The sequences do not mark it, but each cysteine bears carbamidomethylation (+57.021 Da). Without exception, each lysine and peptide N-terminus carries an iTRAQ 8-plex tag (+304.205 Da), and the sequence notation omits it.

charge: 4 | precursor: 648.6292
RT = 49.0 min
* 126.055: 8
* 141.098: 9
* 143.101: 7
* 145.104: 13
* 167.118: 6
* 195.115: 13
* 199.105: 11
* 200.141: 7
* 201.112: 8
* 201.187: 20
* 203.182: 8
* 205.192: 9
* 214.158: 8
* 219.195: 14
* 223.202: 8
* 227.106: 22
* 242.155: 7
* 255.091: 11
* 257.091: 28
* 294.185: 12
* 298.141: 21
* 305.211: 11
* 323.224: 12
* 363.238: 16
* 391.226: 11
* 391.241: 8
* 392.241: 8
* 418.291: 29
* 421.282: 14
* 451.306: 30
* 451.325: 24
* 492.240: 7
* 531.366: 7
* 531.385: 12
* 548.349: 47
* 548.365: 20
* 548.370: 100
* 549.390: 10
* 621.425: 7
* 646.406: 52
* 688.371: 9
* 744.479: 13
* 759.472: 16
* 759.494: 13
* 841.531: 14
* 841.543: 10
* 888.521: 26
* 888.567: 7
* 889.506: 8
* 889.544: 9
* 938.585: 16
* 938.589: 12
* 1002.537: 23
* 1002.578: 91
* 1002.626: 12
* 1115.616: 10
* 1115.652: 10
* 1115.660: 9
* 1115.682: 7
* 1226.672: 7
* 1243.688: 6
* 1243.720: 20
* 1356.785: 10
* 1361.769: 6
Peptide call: LLDLENIQIPEAPPPVPK
Confidence: 99%
Calculated mass: 2590.5195 Da; Explained intensity: 48%; Species: Felis catus; Observed mass: 2590.488 Da; Stretches of unproven order: P10-A12, P15-V16
Peak labels:
* 126.055: 8 <none>
* 141.098: 9 <none>
* 143.101: 7 <none>
* 145.104: 13 <none>
* 167.118: 6 <int PP-28>
* 195.115: 13 <int PP>
* 199.105: 11 <none>
* 200.141: 7 <none>
* 201.112: 8 <none>
* 201.187: 20 <none>
* 203.182: 8 <none>
* 205.192: 9 <none>
* 214.158: 8 <none>
* 219.195: 14 <none>
* 223.202: 8 <none>
* 227.106: 22 <none>
* 242.155: 7 <none>
* 255.091: 11 <none>
* 257.091: 28 <none>
* 294.185: 12 <none>
* 298.141: 21 <int PEA>
* 305.211: 11 <whole tag>
* 323.224: 12 <none>
* 363.238: 16 <none>
* 391.226: 11 <none>
* 391.241: 8 <none>
* 392.241: 8 <none>
* 418.291: 29 <b1>
* 421.282: 14 <y5^2>
* 451.306: 30 <none>
* 451.325: 24 <y1>
* 492.240: 7 <none>
* 531.366: 7 <none>
* 531.385: 12 <b2>
* 548.349: 47 <none>
* 548.365: 20 <none>
* 548.370: 100 <y2>
* 549.390: 10 <none>
* 621.425: 7 <none>
* 646.406: 52 <b3>
* 688.371: 9 <none>
* 744.479: 13 <y4>
* 759.472: 16 <none>
* 759.494: 13 <b4>
* 841.531: 14 <none>
* 841.543: 10 <y5>
* 888.521: 26 <b5>
* 888.567: 7 <none>
* 889.506: 8 <none>
* 889.544: 9 <none>
* 938.585: 16 <none>
* 938.589: 12 <y6>
* 1002.537: 23 <none>
* 1002.578: 91 <b6>
* 1002.626: 12 <none>
* 1115.616: 10 <none>
* 1115.652: 10 <none>
* 1115.660: 9 <b7>
* 1115.682: 7 <none>
* 1226.672: 7 <b8-17>
* 1243.688: 6 <none>
* 1243.720: 20 <b8>
* 1356.785: 10 <b9>
* 1361.769: 6 <none>

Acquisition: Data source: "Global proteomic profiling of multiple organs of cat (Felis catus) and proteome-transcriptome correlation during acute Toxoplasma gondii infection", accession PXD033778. Organism: Felis catus. Sample conditions: time: 7 days post-infection. Enzyme: trypsin. Acquired on TripleTOF 5600.